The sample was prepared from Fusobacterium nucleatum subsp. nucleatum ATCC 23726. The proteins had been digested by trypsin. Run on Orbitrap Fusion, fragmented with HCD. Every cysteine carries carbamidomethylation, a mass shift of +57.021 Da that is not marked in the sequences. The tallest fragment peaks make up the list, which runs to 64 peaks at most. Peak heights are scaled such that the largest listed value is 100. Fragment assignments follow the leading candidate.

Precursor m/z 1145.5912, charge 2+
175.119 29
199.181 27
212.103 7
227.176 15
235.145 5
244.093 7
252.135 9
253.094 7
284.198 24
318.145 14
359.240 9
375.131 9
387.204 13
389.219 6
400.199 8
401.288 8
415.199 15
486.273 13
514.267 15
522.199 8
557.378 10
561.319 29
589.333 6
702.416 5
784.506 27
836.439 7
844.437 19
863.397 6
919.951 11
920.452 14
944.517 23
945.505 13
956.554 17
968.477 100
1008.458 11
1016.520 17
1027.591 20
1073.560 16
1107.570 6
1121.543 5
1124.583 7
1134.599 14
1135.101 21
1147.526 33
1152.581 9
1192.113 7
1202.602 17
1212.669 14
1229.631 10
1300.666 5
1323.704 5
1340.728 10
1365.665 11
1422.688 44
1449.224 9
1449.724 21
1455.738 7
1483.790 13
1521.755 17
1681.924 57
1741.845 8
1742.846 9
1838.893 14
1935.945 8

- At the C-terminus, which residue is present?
  Arginine, written R.

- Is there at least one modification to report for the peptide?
  No, there is none to report.

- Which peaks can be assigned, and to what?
  y1 +R at 175.119, y3 +AI at 359.240, y5 +TE at 589.333, y6 +L at 702.416, y9 +GGQ at 944.517, y10 +E at 1073.560, y11 +E at 1202.602, y12 +Y at 1365.665, y13 +G at 1422.688, y14 +V at 1521.755, y16 +GY at 1741.845, y17 +P at 1838.893, y17 2+ at 919.951, y18 +P at 1935.945, y18 2+ at 968.477, b2 +LI at 227.176, b3 +G at 284.198, a2 at 199.181, int. EGG at 244.093, int. PPG at 252.135, int. PGY at 318.145, int. PPGY at 415.199, int. PPGYV at 514.267, y17 2+ M+1 at 920.452, y16 M+1 at 1742.846

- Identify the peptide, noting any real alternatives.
  1) LIGAPPGYVGYEEGGQLTEAIR (0.99)

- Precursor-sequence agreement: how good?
  The deviation from the calculated m/z of 1145.5893 is +1.6 ppm.

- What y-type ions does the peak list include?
  y1, y3, y5, y6, y9, y10, y11, y12, y13, y14, y16, y17 and y18.